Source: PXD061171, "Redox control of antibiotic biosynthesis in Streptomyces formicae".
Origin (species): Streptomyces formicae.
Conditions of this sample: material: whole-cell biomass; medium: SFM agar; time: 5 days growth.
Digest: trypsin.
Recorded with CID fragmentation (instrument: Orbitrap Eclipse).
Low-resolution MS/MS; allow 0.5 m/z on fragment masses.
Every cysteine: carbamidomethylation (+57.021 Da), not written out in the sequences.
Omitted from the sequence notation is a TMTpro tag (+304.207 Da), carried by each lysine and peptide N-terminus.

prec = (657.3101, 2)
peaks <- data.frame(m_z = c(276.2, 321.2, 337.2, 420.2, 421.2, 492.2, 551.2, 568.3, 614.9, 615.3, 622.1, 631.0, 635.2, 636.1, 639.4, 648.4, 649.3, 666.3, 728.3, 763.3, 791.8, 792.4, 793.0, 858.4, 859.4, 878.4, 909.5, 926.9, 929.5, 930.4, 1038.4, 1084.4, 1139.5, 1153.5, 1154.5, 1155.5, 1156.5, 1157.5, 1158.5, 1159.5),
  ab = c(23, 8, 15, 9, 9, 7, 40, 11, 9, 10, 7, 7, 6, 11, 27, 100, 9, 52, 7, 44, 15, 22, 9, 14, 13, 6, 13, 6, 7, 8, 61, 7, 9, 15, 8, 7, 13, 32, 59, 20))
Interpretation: MDDGWETR
Confidence: very high, 99%
Elemental formula: C49[13C]7H85N13[15N]2O19S
Calculated monoisotopic mass: 1312.6042 Da
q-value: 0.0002
Source protein: Probable allantoicase (alc, A0A291QJ86)
Position in protein: 250-257
Organism: Streptomyces formicae
Ions assigned:
ion	m/z
y2+	276.2
b2+	551.2
b3+	666.3
y6+	763.3
y7+	878.4
b5+	909.5
b6+	1038.4
b7+	1139.5